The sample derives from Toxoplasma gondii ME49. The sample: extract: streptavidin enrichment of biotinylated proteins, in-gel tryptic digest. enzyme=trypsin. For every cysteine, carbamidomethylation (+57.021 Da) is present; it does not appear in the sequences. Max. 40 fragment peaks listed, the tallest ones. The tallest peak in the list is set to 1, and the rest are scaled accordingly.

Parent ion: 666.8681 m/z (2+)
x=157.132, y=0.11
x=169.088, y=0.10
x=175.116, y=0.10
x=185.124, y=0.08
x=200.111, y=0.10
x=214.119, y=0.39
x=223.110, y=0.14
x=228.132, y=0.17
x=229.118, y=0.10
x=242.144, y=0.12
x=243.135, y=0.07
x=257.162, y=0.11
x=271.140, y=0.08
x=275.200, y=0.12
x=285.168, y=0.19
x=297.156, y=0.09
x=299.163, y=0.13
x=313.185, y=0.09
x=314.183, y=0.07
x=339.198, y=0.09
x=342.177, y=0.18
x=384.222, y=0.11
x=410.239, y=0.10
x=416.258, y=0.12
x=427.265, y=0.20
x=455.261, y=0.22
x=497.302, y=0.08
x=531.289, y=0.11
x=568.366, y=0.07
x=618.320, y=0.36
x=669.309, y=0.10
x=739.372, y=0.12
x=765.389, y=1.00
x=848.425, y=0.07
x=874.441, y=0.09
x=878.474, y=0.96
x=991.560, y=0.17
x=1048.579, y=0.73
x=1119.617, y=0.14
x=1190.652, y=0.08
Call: AAAAGLLFSDLQR
How sure: secure, 99%
Also possible: none
Mods: none
Formula: C59H97N17O18
Mass error: +1.4 ppm
Share of listed intensity explained: 70%
Backbone bonds with an ion: 9 of 12
Organism: Toxoplasma gondii
Neutral mass: 1331.722 Da
Fragment annotation:
  765.389 y6
  878.474 y7
  1048.579 y9
  214.119 b3
  618.320 y5
  455.261 b6
  427.265 a6
  285.168 y2-H2O
  342.177 b5
  991.560 y8
  1119.617 y10
  416.258 y3
  531.289 y4
  229.118 int. DL
  313.185 int. AAGL
  271.140 int. AAAG
  1190.652 y11
  314.183 a5